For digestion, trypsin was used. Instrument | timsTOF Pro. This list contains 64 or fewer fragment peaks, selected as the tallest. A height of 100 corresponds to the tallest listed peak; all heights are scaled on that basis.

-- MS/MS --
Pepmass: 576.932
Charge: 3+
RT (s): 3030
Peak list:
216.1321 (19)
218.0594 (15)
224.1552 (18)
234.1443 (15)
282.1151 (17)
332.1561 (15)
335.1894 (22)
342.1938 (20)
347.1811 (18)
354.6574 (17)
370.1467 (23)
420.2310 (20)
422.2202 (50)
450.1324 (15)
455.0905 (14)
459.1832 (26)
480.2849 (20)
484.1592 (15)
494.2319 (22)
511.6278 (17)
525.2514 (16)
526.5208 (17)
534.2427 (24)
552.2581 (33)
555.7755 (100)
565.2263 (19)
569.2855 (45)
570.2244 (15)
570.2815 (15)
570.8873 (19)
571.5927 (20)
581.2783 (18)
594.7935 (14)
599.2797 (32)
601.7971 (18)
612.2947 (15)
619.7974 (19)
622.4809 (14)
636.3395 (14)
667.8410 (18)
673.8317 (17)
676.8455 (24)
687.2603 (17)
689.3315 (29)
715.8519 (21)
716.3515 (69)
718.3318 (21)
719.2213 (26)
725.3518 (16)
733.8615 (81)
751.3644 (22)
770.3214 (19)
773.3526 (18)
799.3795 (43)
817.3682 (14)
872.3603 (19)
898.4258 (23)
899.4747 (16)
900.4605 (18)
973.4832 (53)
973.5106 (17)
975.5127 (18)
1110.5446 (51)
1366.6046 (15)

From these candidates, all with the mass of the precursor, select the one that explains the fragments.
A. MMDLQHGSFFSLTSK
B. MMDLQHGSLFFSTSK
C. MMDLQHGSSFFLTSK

The answer is B. Matched b and y ions by option: 7 for A, 9 for B and 7 for C.

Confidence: almost certain
Ions assigned: 555.7755 [y10++] | 733.8615 [y13++] | 716.3515 [y6] | 973.4832 [y9] | 1110.5446 [y10] | 422.2202 [y4] | 569.2855 [y5] | 799.3795 [y14++] | 552.2581 [y5-NH3] | 370.1467 [b6-NH3++] | 494.2319 [int DLQH] | 335.1894 [y3] | 619.7974 [y11++] | 216.1321 [y2-H2O] | 667.8410 [y12-NH3++] | 282.1151 [int HGS] | 725.3518 [y13-NH3++] | 234.1443 [y2]